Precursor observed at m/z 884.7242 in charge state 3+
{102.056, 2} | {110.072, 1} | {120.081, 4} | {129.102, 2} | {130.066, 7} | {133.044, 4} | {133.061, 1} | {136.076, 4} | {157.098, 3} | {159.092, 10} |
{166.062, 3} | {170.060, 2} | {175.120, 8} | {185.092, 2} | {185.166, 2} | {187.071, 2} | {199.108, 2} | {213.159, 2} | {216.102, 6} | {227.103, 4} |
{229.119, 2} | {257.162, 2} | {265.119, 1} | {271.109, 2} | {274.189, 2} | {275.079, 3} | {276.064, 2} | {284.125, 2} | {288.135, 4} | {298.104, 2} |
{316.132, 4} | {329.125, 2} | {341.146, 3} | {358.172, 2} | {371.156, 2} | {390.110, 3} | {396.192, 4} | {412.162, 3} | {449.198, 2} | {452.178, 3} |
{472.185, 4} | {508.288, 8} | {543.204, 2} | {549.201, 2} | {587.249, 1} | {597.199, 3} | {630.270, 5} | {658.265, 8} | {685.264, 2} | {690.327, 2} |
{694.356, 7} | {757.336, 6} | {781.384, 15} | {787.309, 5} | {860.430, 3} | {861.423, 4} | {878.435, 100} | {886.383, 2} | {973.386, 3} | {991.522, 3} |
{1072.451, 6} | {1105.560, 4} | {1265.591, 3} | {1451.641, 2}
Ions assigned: 175.120 y1; 274.189 y2; 508.288 y4; 694.356 y6; 781.384 y7; 878.435 y8; 991.522 y9; 1105.560 y10; 1265.591 y11; 1451.641 y13; 316.132 b2; 787.309 b7; 973.386 b8; 1072.451 b9; 257.162 y2-NH3; 860.430 y8-H2O; 861.423 y8-NH3; 288.135 a2; 157.098 int PS-CO; 185.092 int PS; 187.071 int EG; 199.108 int EP-CO; 227.103 int EP; 229.119 int VE; 275.079 int C[Carbamidomethyl]N; 276.064 int DC[Carbamidomethyl]; 284.125 int PEG; 341.146 int PEGG; 371.156 int PSGE; 390.110 int DC[Carbamidomethyl]N; 472.185 int PEGGM; 658.265 int PEGGMW; 102.056 Imm-E; 120.081 Imm-F; 133.044 Imm-C(cam); 159.092 Imm-W
Call: WEPEGGMWVEADC[Carbamidomethyl]NLPSGESFVR - confident
PTMs: carbamidomethylation on C13
Chemical formula: C116H166N30O38S2
Precursor error: +3.3 ppm
Bond coverage: 14 of 22

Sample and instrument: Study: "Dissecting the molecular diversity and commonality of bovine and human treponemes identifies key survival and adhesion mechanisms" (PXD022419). Conditions of this sample: material: cell pellet. Cleaved with trypsin. The experiment used Q Exactive as its mass spectrometer.